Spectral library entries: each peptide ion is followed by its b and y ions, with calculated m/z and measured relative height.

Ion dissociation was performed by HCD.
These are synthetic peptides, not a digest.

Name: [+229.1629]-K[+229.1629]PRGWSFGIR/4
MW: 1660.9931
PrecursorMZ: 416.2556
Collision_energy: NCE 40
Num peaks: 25
175.12 100 y1
246.65 2 y4++
280.87 10 b3+++
288.20 8 y2
294.22 36 b1++
299.87 3 b4+++
342.74 3 b2++
345.22 58 y3
361.90 2 b5+++
390.91 10 b6+++
420.79 2 b3++
439.93 4 b7+++
449.31 4 b4++
458.94 8 b8+++
492.29 35 y4
496.63 4 b9+++
538.29 14 y9++
542.35 3 b5++
579.32 36 y5
585.86 9 b6++
587.43 9 b1
659.40 4 b7++
687.91 5 b8++
765.40 6 y6
822.43 18 y7

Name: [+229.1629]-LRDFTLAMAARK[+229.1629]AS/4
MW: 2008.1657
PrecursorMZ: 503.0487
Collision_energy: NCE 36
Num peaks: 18
106.05 6 y1
250.18 8 b2++
307.69 68 b3++
343.25 6 b1
416.76 12 y6++
431.75 8 b5++
482.28 35 y7++
488.29 24 b6++
492.62 11 b11+++
517.80 100 y8++
523.81 56 b7++
534.34 23 y3
574.34 71 y9++
589.33 41 b8++
624.87 50 y10++
660.37 6 b10++
698.40 38 y11++
755.92 9 y12++

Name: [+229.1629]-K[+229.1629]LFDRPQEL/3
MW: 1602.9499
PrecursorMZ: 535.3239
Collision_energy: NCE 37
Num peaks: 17
132.10 18 y1
261.14 1 y2
294.22 36 b1++
350.76 26 b2++
424.29 26 b3++
481.81 100 b4++
486.26 18 y4
559.86 12 b5++
587.43 3 b1
608.38 28 b6++
642.36 32 y5
672.41 3 b7++
736.93 3 b8++
757.38 7 y6
904.45 11 y7
962.61 3 b4
1017.54 12 y8

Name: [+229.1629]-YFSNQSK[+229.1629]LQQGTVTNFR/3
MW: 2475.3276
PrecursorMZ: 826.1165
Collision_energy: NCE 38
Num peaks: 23
175.12 100 y1
322.19 22 y2
393.23 100 b1
436.23 15 y3
537.28 19 y4
540.30 54 b2
627.33 33 b3
636.35 18 y5
657.37 31 b7++
713.91 13 b8++
737.39 10 y6
741.38 36 b4
760.94 4 y11++
777.94 11 b9++
794.42 39 y7
841.97 5 b10++
869.44 32 b5
922.47 22 y8
956.47 22 b6
969.02 5 y15++
1042.56 7 y16++
1050.53 22 y9
1163.62 24 y10

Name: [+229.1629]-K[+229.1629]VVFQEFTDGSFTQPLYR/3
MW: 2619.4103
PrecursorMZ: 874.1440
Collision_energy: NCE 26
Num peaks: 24
175.12 17 y1
343.75 8 b2++
393.29 40 b3++
466.82 21 b4++
530.85 33 b5++
548.32 55 y4
595.37 81 b6++
668.91 74 b7++
676.38 9 y5
719.43 52 b8++
776.94 100 b9++
777.43 88 y6
785.56 6 b3
805.45 17 b10++
848.97 39 b11++
922.50 12 b12++
924.49 14 y7
973.03 11 b13++
1011.53 12 y8
1037.06 25 b14++
1068.55 38 y9
1183.57 10 y10
1284.62 19 y11
1431.69 8 y12

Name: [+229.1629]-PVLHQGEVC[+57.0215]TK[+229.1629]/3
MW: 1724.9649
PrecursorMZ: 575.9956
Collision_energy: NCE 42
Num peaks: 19
319.18 2 y3++
327.22 1 b1
338.72 18 b4++
376.28 32 y1
402.75 22 b5++
426.29 65 b2
431.26 22 b6++
477.32 32 y2
495.78 16 b7++
539.38 100 b3
545.32 2 b8++
594.31 1 y8++
637.35 40 y3
676.43 23 b4
736.42 14 y4
865.47 3 y5
922.49 11 y6
990.56 2 b7
1050.55 2 y7

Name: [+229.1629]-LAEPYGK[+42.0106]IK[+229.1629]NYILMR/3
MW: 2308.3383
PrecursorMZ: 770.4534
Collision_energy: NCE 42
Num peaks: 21
175.12 80 y1
306.16 18 y2
343.25 90 b1
414.29 59 b2
419.24 18 y3
532.33 11 y4
543.33 100 b3
640.39 14 b4
695.39 8 y5
753.96 13 y10++
803.45 15 b5
807.98 19 b10++
809.43 15 y6
835.49 10 y11++
860.47 19 b6
884.01 46 y12++
889.52 15 b11++
946.06 10 b12++
984.05 10 y14++
1030.58 19 b7
1767.02 13 y12

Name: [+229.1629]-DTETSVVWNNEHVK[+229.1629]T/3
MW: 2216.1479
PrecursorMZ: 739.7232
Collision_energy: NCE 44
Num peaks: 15
288.70 3 y3++
345.20 56 b1
357.23 8 y4++
446.24 34 b2
477.32 90 y2
575.29 61 b3
576.39 45 y3
676.34 50 b4
713.45 11 y4
763.37 100 b5
842.49 2 y5
862.44 43 b6
956.54 2 y6
961.50 22 b7
1070.58 1 y7

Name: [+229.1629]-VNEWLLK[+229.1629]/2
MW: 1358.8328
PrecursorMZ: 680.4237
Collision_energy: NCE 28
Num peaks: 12
329.24 86 b1
376.28 91 y1
443.28 30 b2
489.36 65 y2
572.32 81 b3
602.44 35 y3
758.40 38 b4
788.52 61 y4
871.49 34 b5
917.57 13 y5
984.57 57 b6
1031.61 100 y6

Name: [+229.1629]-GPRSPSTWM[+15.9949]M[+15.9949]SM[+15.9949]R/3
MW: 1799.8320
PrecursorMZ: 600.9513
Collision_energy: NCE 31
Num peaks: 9
175.12 100 y1
270.68 100 b3++
314.19 100 b4++
384.24 33 b2
456.76 33 b7++
549.80 67 b8++
623.32 100 b9++
696.83 33 b10++
740.35 33 b11++

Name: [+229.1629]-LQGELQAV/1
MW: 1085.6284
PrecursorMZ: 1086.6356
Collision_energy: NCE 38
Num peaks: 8
118.09 1 y1
343.25 64 b1
471.31 45 b2
528.33 28 b3
657.38 100 b4
770.46 29 b5
898.52 29 b6
969.56 6 b7